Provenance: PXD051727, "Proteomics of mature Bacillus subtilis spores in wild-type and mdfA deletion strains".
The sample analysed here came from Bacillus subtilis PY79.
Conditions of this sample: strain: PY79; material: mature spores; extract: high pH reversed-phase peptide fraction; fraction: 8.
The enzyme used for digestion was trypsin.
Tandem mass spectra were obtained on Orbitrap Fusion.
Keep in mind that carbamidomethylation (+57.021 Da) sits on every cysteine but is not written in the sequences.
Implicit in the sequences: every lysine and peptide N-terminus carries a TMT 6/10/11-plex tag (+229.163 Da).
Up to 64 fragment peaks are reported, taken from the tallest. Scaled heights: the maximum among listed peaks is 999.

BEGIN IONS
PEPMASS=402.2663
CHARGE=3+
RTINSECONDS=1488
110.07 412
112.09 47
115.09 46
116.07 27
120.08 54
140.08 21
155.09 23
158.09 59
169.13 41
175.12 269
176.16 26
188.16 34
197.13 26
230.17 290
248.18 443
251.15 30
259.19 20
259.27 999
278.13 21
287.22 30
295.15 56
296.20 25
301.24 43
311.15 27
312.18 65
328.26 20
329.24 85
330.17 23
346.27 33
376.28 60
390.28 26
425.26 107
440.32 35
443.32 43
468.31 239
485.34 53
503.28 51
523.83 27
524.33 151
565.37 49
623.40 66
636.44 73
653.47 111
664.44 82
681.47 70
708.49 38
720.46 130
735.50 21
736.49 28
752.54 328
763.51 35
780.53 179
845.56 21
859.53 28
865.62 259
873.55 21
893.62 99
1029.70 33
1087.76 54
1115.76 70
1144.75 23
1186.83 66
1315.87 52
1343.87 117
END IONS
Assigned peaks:
y1 +R: 175.12
y2 +H: 312.18
y3 +I: 425.26
y4 +V: 524.33
y5 +V: 623.40
y6 +P: 720.46
b1 +V: 329.24
b2 +R: 485.34
b4 +PV: 681.47
b5 +V: 780.53
b6 +I: 893.62
y1-NH3: 158.09
y2-NH3: 295.15
y7-NH3: 859.53
b2-NH3: 468.31
b3-NH3: 565.37
b4-NH3: 664.44
b5-NH3: 763.51
a1: 301.24
a4: 653.47
a5: 752.54
a6: 865.62
internal PVV: 296.20
immonium H: 110.07
immonium R-NH3: 112.09
tag ion: 230.17
Peptide call: VRPVVIHR, 99%
PTMs: only the fixed ones
Monoisotopic mass: 1203.7767 Da
Precursor mass error: +0.3 ppm
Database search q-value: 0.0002
Organism: Bacillus subtilis
Observed mass: 1203.777 Da